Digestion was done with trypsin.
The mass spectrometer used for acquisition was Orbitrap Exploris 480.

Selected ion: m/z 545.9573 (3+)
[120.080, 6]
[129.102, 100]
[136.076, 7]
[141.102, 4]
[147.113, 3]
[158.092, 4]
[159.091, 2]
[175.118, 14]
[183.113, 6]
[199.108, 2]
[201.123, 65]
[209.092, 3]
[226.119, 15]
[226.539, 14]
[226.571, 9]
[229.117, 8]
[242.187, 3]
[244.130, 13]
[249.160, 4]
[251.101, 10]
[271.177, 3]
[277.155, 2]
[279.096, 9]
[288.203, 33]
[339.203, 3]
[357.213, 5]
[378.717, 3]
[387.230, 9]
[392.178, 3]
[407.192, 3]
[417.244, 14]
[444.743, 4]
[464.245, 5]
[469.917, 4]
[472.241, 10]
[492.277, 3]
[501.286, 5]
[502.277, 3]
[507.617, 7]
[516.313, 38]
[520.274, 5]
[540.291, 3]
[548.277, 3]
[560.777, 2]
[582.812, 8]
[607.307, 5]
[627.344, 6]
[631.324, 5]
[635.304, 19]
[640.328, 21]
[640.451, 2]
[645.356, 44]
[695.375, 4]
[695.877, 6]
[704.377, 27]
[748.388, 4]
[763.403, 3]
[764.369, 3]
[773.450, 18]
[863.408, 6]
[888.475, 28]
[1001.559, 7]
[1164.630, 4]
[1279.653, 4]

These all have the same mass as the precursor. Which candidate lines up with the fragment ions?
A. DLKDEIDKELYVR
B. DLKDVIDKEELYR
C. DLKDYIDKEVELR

C, which is DLKDYIDKEVELR.

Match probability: 99%
Fragment ions: 175.118 -> y1+, 288.203 -> y2+, 417.244 -> y3+, 516.313 -> y4+, 645.356 -> y5+, 773.450 -> y6+, 387.230 -> y6++, 888.475 -> y7+, 444.743 -> y7++, 1001.559 -> y8+, 501.286 -> y8++, 1164.630 -> y9+, 582.812 -> y9++, 1279.653 -> y10+, 640.328 -> y10++, 704.377 -> y11++, 469.917 -> y11+++, 507.617 -> y12+++, 229.117 -> b2+, 357.213 -> b3+, 472.241 -> b4+, 635.304 -> b5+, 748.388 -> b6+, 863.408 -> b7+, 560.777 -> b9++, 158.092 -> y1-NH3+, 271.177 -> y2-NH3+, 627.344 -> y5-H2O+, 378.717 -> y6-NH3++, 492.277 -> y8-H2O++, 631.324 -> y10-H2O++, 695.375 -> y11-H2O++, 339.203 -> b3-H2O+, 201.123 -> a2+, 607.307 -> a5+, 242.187 -> int LK, 244.130 -> int KD, 249.160 -> int YI-CO, 251.101 -> int DY-CO, 277.155 -> int YI, 279.096 -> int DY, 392.178 -> int DYI, 407.192 -> int KDY, 520.274 -> int LKDY, 136.076 -> Imm-Y, 695.877 -> y11-H2O++ isotope